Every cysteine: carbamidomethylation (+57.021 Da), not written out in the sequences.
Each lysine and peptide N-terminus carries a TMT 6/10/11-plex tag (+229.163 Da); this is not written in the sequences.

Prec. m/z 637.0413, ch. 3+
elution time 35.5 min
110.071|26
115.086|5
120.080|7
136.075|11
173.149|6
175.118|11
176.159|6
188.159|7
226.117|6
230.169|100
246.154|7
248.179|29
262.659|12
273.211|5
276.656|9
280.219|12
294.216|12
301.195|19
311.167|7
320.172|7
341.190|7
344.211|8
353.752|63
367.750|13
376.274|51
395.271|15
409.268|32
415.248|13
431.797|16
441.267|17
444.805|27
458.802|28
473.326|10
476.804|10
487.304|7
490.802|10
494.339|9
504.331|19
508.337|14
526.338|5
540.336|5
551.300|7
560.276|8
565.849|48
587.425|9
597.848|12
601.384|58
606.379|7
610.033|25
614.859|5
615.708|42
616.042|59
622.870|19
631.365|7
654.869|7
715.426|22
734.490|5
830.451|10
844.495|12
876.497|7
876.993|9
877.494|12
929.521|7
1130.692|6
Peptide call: KFM[+15.9949]VVDNPQK
Confidence: 0.99
Alternatives: -
Molecular formula: C78[13C]12H148N17[15N]3O22S | Calculated mass: 1908.1111 Da | Mass error: -4.7 ppm | Matched intensity: 46% | Cleavages seen: 9 of 9 | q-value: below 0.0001 | Organism: Mus musculus | Observed mass: 1908.102 Da
Assignments:
110.071|26 ?
115.086|5 ?
120.080|7 Imm-F
136.075|11 ?
173.149|6 ?
175.118|11 ?
176.159|6 ?
188.159|7 ?
226.117|6 ?
230.169|100 cleaved tag
246.154|7 ?
248.179|29 ?
262.659|12 ?
273.211|5 ?
276.656|9 ?
280.219|12 ?
294.216|12 b1++
301.195|19 y3++
311.167|7 ?
320.172|7 ?
341.190|7 ?
344.211|8 ?
353.752|63 ?
367.750|13 b2++
376.274|51 y1
395.271|15 ?
409.268|32 ?
415.248|13 ?
431.797|16 ?
441.267|17 b3++
444.805|27 ?
458.802|28 ?
473.326|10 ?
476.804|10 ?
487.304|7 y2-NH3
490.802|10 b4++
494.339|9 ?
504.331|19 y2
508.337|14 ?
526.338|5 ?
540.336|5 b5++
551.300|7 ?
560.276|8 ?
565.849|48 ?
587.425|9 b1
597.848|12 b6++
601.384|58 y3
606.379|7 ?
610.033|25 ?
614.859|5 ?
615.708|42 p-CH4SO+++
616.042|59 p-CH4SO+++ isotope
622.870|19 ?
631.365|7 p-NH3+++
654.869|7 b7++
715.426|22 y4
734.490|5 b2
830.451|10 y5
844.495|12 ?
876.497|7 ?
876.993|9 ?
877.494|12 ?
929.521|7 y6
1130.692|6 b6-CH4SO

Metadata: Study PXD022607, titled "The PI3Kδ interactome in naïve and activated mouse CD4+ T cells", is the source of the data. Organism of origin: Mus musculus. Recorded for this sample: material: CD4+ T cell blasts; extract: streptavidin affinity purification; mixed: p110δ-AviTag vs control pull-down, unstimulated vs TCR-stimulated. The proteins were cleaved with trypsin. Acquisition: HCD on Q Exactive Plus.